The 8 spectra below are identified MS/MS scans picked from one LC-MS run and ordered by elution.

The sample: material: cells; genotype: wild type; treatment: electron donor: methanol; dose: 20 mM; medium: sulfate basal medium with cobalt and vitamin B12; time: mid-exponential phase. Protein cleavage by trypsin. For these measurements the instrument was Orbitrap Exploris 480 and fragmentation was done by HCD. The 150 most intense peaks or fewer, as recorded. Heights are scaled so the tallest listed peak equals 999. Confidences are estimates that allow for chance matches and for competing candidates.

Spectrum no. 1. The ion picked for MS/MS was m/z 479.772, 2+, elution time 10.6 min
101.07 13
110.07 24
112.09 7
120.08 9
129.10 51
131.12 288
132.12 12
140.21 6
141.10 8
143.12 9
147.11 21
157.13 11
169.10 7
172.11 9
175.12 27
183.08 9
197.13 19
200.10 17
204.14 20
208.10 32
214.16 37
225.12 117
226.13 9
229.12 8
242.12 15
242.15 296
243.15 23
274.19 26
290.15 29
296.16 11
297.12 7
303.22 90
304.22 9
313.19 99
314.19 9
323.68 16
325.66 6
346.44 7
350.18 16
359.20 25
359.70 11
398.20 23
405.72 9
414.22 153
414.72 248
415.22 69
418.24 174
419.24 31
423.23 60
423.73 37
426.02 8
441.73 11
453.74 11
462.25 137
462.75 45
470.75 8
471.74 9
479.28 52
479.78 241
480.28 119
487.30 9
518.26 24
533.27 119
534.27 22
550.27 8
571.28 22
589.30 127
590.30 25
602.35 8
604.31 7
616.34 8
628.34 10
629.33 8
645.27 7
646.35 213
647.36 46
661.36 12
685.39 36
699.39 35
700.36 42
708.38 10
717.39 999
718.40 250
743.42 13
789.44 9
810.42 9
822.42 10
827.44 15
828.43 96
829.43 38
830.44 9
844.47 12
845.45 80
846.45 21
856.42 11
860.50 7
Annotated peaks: immonium Q = 101.07, immonium R-17 = 112.09, y1-18 = 129.10, y1 = 147.11, internal-QA-28 = 172.11, internal-QA = 200.10, a2 = 214.16, b2-17 = 225.12, b2-17 13C = 226.13, internal-LD = 229.12, b2 = 242.15, b2 13C = 243.15, b3-17 = 296.16, y2 = 303.22, y2 13C = 304.22, b3 = 313.19, b3 13C = 314.19, y5^2 = 323.68, y6^2 = 359.20, y6^2 13C = 359.70, b7-17^2 = 398.20, y7-18^2 = 414.22, y7-17^2 = 414.72, y7-17^2 13C = 415.22, y3 = 418.24, y3 13C = 419.24, y7^2 = 423.23, y7^2 13C = 423.73, y4 = 533.27, y4 13C = 534.27, y5-18 = 628.34, y5-17 = 629.33, y5 = 646.35, y5 13C = 647.36, y6-18 = 699.39, y6 = 717.39, y6 13C = 718.40, y7-18 = 827.44, y7-17 = 828.43, y7-17 13C = 829.43, y7-17 13C2 = 830.44, y7 = 845.45
Possible sequences: {"LQALDDRK": 0.99}
PTMs: none | Calculated monoisotopic mass: 957.5243 Da | Bond coverage: 7 of 7 | Source protein: Yip1 domain-containing protein (C3Y92_18430, A0A4P6HQN7) | Observed mass: 957.529 Da

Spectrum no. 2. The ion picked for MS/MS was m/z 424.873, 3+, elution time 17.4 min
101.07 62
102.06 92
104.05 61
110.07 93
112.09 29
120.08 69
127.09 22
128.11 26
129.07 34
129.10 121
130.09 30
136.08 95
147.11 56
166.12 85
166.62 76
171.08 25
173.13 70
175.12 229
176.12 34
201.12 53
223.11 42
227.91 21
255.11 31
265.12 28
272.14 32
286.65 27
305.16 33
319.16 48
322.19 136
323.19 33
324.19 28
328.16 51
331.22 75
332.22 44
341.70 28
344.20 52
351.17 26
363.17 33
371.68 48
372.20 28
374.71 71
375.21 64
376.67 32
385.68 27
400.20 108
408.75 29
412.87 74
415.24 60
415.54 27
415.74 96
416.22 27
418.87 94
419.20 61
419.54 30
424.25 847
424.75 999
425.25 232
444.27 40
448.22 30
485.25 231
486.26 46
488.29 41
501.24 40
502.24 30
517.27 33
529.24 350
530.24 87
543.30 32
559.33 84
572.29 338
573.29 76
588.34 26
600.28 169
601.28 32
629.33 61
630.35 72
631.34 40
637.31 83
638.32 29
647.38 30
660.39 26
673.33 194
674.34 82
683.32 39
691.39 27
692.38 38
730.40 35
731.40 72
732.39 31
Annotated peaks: immonium Q = 101.07, immonium E = 102.06, immonium R-17 = 112.09, immonium F = 120.08, immonium Y = 136.08, y1 = 175.12, y1 13C = 176.12, b2-17 = 255.11, b4^2 = 265.12, b2 = 272.14, y4^2 = 286.65, y2-17 = 305.16, y2 = 322.19, y2 13C = 323.19, y5-18^2 = 328.16, b6^2 = 351.17, a3 = 372.20, b7-18^2 = 385.68, b3 = 400.20, precursor-18^3 = 418.87, precursor-18^3 13C = 419.20, precursor-18^3 13C2 = 419.54, y3 = 485.25, y3 13C = 486.26, y8^2 = 501.24, b4 = 529.24, b4 13C = 530.24, y4 = 572.29, y4 13C = 573.29, b5 = 600.28, b5 13C = 601.28, y5 = 673.33, y5 13C = 674.34, b6-18 = 683.32
Possible sequences: {"DRQEATSYFR": 0.99}
PTMs: none | Calculated monoisotopic mass: 1271.5895 Da | Bond coverage: 8 of 9 | Source protein: Cytochrome C (C3Y92_10325, A0A4P6I1E5) | Observed mass: 1271.597 Da

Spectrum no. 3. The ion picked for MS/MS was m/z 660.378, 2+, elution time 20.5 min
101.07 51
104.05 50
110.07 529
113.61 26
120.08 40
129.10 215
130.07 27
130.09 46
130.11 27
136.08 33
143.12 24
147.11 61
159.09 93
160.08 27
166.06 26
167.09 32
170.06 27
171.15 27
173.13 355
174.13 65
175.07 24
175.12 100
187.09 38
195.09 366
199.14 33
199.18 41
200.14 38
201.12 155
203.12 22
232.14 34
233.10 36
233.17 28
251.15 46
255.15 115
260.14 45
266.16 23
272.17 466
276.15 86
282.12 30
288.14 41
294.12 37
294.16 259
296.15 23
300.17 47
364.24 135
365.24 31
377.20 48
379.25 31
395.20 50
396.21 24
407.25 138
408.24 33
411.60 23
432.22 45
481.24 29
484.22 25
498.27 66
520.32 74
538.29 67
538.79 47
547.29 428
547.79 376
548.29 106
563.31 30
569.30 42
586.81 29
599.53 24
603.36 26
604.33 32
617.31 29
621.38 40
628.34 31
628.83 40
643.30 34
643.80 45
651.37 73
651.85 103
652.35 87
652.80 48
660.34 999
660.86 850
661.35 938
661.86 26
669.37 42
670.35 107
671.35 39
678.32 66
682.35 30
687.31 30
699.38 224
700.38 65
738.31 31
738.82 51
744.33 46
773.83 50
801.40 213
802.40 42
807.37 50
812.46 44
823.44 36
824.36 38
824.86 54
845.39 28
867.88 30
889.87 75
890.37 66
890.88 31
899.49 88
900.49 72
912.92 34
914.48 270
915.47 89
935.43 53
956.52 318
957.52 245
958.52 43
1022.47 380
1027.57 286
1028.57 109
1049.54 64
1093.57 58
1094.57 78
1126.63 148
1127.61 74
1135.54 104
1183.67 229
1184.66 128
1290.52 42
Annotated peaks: immonium Q = 101.07, immonium H = 110.07, y1 = 175.12, a2 = 199.18, y2 = 232.14, internal-HGS = 282.12, b3 = 364.24, b3 13C = 365.24, internal-LHGS = 395.20, internal-LHGS 13C = 396.21, y10-18^2 = 538.29, y10-18^2 13C = 538.79, y10^2 = 547.29, y10^2 13C = 547.79, y10^2 13C2 = 548.29, b6-18 = 603.36, b6 = 621.38, precursor-18^2 = 651.37, y6-17 = 682.35, y6 = 699.38, y7 = 812.46, y8 = 899.49, y9 = 956.52, y9 13C = 957.52, y9 13C2 = 958.52, y10 = 1093.57, y10 13C = 1094.57, b11-18 = 1127.61
Possible sequences: {"ILHGSLPLQEGR": 0.99}
PTMs: none | Calculated monoisotopic mass: 1318.7357 Da | Bond coverage: 7 of 11 | Source protein: Cell division ATP-binding protein FtsE (C3Y92_00315, A0A4P6HH22) | Observed mass: 1318.741 Da

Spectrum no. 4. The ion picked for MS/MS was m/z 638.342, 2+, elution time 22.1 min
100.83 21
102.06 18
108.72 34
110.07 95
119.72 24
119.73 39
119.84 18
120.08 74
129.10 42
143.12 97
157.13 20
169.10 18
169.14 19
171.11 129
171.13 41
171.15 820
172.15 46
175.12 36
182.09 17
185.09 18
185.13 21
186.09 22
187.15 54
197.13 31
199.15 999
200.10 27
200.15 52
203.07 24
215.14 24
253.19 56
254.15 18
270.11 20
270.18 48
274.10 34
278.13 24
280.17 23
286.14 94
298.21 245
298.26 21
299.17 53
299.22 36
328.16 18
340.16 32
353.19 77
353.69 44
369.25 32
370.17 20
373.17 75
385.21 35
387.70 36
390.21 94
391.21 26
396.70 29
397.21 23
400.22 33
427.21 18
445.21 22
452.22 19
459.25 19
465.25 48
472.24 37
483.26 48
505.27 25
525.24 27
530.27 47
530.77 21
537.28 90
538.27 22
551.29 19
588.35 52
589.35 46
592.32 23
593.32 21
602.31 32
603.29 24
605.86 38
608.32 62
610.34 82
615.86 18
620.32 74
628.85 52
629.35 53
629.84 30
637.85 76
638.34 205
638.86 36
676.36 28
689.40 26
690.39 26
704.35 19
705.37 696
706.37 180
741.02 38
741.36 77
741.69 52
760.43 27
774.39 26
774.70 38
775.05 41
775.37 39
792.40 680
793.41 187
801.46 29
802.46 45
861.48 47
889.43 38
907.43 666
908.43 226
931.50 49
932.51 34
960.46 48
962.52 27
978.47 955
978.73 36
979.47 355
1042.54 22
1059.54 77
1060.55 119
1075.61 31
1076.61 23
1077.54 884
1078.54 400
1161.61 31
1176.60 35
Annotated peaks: immonium F = 120.08, internal-VA-28 = 143.12, internal-PA = 169.10, internal-VA = 171.11, a2 = 171.15, a2 13C = 172.15, y1 = 175.12, internal-SP = 185.09, b2 = 199.15, b2 13C = 200.15, internal-DS = 203.07, internal-VVA = 270.18, internal-ADS = 274.10, internal-VAD = 286.14, b3 = 298.21, b3 13C = 299.22, y7^2 = 353.19, y7^2 13C = 353.69, b4 = 369.25, internal-VADS = 373.17, internal-VVAD = 385.21, y8-18^2 = 387.70, y4 = 390.21, y8^2 = 396.70, y11-18^2 = 530.27, y11-18^2 13C = 530.77, y5 = 537.28, y6 = 608.32, precursor^2 = 638.34, y7 = 705.37, y7 13C = 706.37, y8-18 = 774.39, y8-17 = 775.37, y8 = 792.40, y8 13C = 793.41, y9-18 = 889.43, y9 = 907.43, y9 13C = 908.43, y10-18 = 960.46, y10 = 978.47, y10 13C = 979.47, y11 = 1077.54, y11 13C = 1078.54, y12 = 1176.60
Possible sequences: {"VVVADSPAFGTGR": 0.99}
PTMs: none | Calculated monoisotopic mass: 1274.6619 Da | Bond coverage: 10 of 12 | Source protein: DUF362 domain-containing protein (C3Y92_11340, A0A4V0YQX1) | Observed mass: 1274.669 Da

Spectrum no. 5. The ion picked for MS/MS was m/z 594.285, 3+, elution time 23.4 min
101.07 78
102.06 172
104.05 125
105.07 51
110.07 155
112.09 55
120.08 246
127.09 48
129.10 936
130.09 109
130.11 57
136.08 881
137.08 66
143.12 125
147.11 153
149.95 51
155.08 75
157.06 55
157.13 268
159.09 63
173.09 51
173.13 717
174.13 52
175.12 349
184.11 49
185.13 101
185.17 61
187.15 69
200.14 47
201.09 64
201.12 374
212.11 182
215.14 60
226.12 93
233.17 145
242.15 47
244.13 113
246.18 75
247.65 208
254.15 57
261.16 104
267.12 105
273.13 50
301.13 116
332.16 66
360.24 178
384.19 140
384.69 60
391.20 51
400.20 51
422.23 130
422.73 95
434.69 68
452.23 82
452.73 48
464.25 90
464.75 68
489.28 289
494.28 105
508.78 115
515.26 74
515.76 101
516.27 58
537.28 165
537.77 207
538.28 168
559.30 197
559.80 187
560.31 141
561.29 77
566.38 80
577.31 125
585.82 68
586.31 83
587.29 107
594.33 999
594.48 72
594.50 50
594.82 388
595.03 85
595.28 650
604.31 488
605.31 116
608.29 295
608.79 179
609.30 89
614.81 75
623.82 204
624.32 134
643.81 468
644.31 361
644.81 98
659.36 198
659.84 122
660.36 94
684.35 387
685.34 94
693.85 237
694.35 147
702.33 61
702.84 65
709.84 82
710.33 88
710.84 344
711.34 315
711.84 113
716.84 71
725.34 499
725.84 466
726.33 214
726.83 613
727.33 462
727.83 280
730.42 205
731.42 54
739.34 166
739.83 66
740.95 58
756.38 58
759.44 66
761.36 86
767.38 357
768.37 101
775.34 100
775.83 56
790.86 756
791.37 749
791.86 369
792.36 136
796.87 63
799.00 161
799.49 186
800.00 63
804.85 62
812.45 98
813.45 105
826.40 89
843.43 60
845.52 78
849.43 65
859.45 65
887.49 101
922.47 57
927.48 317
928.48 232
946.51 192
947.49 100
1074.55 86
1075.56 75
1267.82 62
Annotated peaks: immonium E = 102.06, immonium M = 104.05, immonium H = 110.07, immonium R-17 = 112.09, immonium F = 120.08, immonium Y = 136.08, immonium Y 13C = 137.08, a2 = 173.13, a2 13C = 174.13, y1 = 175.12, b2 = 201.12, b3 = 332.16, y6^2 = 422.23, y6^2 13C = 422.73, y8^2 = 515.26, y10^2 = 608.29, y10^2 13C = 608.79, y10^2 13C2 = 609.30, y11^2 = 643.81, y11^2 13C = 644.31, y11^2 13C2 = 644.81, y12^2 = 725.34, y12^2 13C = 725.84, y13^2 = 790.86, y13^2 13C = 791.37, y13^2 13C2 = 791.86, y13^2 13C3 = 792.36
Possible sequences: {"SIMYAGEGEPFMHRR": 0.99}
PTMs: none | Calculated monoisotopic mass: 1779.8185 Da | Bond coverage: 7 of 14 | Source protein: Radical SAM protein (C3Y92_20320, A0A4P6I664) | Observed mass: 1779.833 Da

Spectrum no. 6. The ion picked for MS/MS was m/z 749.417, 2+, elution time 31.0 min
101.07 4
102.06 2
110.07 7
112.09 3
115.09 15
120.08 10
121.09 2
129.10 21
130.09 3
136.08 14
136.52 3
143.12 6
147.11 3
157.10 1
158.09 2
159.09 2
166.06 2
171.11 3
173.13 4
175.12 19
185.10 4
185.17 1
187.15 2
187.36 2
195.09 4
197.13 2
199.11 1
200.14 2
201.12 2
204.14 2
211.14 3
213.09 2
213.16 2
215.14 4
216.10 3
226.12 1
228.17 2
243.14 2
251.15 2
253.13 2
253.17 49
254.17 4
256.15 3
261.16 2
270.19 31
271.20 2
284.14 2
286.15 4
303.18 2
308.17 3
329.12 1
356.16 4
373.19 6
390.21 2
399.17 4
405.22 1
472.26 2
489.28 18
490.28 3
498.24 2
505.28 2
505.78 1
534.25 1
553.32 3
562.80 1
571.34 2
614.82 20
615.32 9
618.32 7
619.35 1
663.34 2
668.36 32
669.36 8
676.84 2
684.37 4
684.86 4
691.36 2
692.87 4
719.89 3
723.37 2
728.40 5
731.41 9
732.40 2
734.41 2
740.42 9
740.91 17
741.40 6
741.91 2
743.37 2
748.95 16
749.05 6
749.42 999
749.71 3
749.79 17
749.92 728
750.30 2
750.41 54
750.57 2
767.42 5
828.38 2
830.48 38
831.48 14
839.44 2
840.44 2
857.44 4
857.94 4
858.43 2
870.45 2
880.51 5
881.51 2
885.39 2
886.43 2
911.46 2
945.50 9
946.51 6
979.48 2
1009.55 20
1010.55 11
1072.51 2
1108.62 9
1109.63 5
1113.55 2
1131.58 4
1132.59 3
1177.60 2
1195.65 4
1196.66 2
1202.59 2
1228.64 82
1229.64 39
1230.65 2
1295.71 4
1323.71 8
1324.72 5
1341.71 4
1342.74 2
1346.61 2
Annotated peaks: immonium Q = 101.07, immonium E = 102.06, immonium R-17 = 112.09, y1-17 = 158.09, immonium W = 159.09, y1 = 175.12, internal-VI-28 = 185.17, internal-VI = 213.16, internal-IE-28 = 215.14, internal-SQ = 216.10, internal-IE = 243.14, b2-17 = 253.17, b2-17 13C = 254.17, internal-PW-28 = 256.15, b2 = 270.19, b2 13C = 271.20, internal-PW = 284.14, y2-17 = 286.15, y2 = 303.18, y3-17 = 373.19, y3 = 390.21, internal-PWD = 399.17, y4-17 = 472.26, y4 = 489.28, y4 13C = 490.28, b8^2 = 505.28, b8^2 13C = 505.78, b4 = 553.32, y10^2 = 614.82, y10^2 13C = 615.32, y5 = 618.32, b5 = 668.36, b5 13C = 669.36, y11-17^2 = 684.37, y11-17^2 13C = 684.86, y11^2 = 692.87, y6 = 731.41, precursor-17^2 = 740.91, precursor^2 = 749.42, precursor^2 13C = 749.92, b6 = 767.42, y7 = 830.48, y7 13C = 831.48, b7 = 880.51, b7 13C = 881.51, y8 = 945.50, y8 13C = 946.51, b8 = 1009.55, b9 = 1108.62, b9 13C = 1109.63, y9 = 1131.58, y9 13C = 1132.59, b10 = 1195.65, b10 13C = 1196.66, y10 = 1228.64, y10 13C = 1229.64, y10 13C2 = 1230.65, a11 = 1295.71, b11 = 1323.71, b11 13C = 1324.72
Possible sequences: {"LRPWDVIEVSQR": 0.99}
PTMs: none | Calculated monoisotopic mass: 1496.8100 Da | Bond coverage: 11 of 11 | Source protein: D-alanyl-D-alanine carboxypeptidase (C3Y92_19165, A0A4P6HQ45) | Observed mass: 1496.819 Da

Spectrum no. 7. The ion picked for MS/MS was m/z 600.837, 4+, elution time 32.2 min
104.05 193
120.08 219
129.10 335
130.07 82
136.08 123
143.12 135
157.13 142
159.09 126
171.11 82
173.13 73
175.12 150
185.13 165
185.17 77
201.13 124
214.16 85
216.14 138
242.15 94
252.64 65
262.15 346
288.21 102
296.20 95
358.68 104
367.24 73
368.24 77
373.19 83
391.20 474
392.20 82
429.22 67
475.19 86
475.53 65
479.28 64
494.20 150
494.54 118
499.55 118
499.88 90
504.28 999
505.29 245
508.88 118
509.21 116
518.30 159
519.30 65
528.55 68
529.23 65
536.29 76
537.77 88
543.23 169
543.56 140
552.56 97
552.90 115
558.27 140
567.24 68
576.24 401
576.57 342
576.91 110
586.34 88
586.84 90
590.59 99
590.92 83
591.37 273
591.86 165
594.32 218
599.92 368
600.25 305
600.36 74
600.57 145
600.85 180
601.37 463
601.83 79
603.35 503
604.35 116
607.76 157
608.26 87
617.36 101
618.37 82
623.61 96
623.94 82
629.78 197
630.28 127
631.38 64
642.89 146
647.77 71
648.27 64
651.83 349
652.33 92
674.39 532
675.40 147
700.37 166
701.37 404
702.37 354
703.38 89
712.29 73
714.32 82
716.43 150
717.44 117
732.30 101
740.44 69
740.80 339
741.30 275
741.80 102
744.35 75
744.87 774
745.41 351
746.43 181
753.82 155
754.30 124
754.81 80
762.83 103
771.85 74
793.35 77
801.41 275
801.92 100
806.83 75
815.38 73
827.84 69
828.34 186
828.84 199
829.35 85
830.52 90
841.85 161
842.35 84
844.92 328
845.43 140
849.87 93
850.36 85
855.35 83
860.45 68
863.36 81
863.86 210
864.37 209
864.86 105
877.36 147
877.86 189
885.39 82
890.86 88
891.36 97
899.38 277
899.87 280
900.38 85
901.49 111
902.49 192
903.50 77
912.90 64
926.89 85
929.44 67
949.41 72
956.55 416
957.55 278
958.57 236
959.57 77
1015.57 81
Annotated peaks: immonium F = 120.08, y1 = 175.12, y2 = 288.21, b3-17 = 296.20, y4 = 518.30, y4 13C = 519.30, y10^2 = 586.34, y10^2 13C = 586.84, y5 = 631.38, y11^2 = 642.89, b8 = 740.44, y8 = 956.55, y8 13C = 957.55
Possible sequences: {"LKAVEAGANDFISKPIDLTELR": 0.90}
PTMs: none | Calculated monoisotopic mass: 2399.3060 Da | Bond coverage: 8 of 21 | Source protein: Two-component system response regulator (C3Y92_15415, A0A4P6HS41) | Observed mass: 2399.319 Da

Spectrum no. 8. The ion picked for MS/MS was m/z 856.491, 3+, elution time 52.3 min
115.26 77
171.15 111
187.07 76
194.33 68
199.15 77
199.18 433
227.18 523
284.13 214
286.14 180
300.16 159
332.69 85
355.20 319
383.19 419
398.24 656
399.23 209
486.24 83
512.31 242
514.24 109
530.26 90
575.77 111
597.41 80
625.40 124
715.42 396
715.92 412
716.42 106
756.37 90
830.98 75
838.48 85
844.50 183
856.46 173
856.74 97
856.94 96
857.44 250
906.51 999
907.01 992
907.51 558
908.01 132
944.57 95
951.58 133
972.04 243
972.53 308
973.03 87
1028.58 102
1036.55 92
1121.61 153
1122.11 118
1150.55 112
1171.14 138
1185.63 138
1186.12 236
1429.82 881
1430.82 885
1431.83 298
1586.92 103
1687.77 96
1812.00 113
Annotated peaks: internal-GE = 187.07, a2 = 199.18, b2 = 227.18, internal-PEG = 284.13, internal-VGE = 286.14, internal-GEL = 300.16, internal-PEGV = 383.19, internal-IVGE = 399.23, b5 = 512.31, b6 = 625.40, y12^2 = 715.42, y7 = 844.50, y16^2 = 906.51, y16^2 13C = 907.01, y16^2 13C2 = 907.51, y16^2 13C3 = 908.01, y17^2 = 972.04, y17^2 13C = 972.53, y17^2 13C2 = 973.03, y18^2 = 1028.58, y20^2 = 1121.61, y20^2 13C = 1122.11, y21^2 = 1171.14, y12 = 1429.82, y12 13C = 1430.82, y12 13C2 = 1431.83, y16 = 1812.00
Possible sequences: {"IIVGELMPEGVPFELVNTVLNKR": 0.90}
PTMs: none | Calculated monoisotopic mass: 2566.4193 Da | Bond coverage: 7 of 22 | Source protein: DNA-directed RNA polymerase subunit beta' (rpoC, A0A4P6HIE3) | Observed mass: 2566.451 Da